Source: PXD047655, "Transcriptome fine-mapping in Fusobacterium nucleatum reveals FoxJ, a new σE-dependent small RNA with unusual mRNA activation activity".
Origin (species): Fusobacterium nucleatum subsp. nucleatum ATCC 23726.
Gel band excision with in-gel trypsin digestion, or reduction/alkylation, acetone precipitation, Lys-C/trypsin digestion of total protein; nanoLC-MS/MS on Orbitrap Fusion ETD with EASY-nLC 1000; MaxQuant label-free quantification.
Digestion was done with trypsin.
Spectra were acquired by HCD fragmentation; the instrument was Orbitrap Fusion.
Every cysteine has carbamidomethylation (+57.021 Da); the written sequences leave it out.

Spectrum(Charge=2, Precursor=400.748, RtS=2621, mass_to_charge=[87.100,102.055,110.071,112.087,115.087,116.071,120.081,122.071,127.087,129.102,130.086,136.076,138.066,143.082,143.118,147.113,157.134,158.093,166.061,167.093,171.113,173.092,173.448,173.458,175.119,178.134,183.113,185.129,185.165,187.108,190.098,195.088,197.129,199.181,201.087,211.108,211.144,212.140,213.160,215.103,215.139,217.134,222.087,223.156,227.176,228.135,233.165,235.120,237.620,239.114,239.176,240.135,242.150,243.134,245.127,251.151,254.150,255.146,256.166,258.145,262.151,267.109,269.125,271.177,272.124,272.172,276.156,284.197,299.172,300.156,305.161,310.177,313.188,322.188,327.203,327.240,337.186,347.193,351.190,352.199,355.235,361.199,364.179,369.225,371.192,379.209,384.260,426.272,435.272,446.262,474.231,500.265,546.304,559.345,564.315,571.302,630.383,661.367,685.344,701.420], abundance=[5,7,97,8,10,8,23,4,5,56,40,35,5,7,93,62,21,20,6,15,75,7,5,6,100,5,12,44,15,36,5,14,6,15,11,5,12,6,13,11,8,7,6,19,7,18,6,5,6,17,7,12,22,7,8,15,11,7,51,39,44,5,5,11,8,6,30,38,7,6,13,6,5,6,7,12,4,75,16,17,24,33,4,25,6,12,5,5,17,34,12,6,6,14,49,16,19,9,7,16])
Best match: VAALVAEK
Confidence in the match: 0.99
Other candidates: none in contention
Modified residues: none
Formula: C36H65N9O11
Theoretical neutral mass: 799.4804 Da
Explained intensity: 39%
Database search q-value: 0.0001
Protein: Peptidase S8/S53 domain-containing protein (HMPREF0397_0100, D5RA65)
Residues: 371-378
Precursor neutral mass: 799.481 Da
Residues whose order the peaks leave open: none
Peak assignments: 143.118 a2+ | 347.193 y3+ | 171.113 b2+ | 147.113 y1+ | 129.102 y1-H2O+ | 256.166 int AAL | 130.086 y1-NH3+ | 258.145 y2-H2O+ | 284.197 int ALV | 446.262 y4+ | 276.156 y2+ | 355.235 b4+ | 242.150 b3+ | 630.383 y6+ | 701.420 y7+ | 559.345 y5+ | 327.240 a4+ | 102.055 imm E | 300.156 int VAE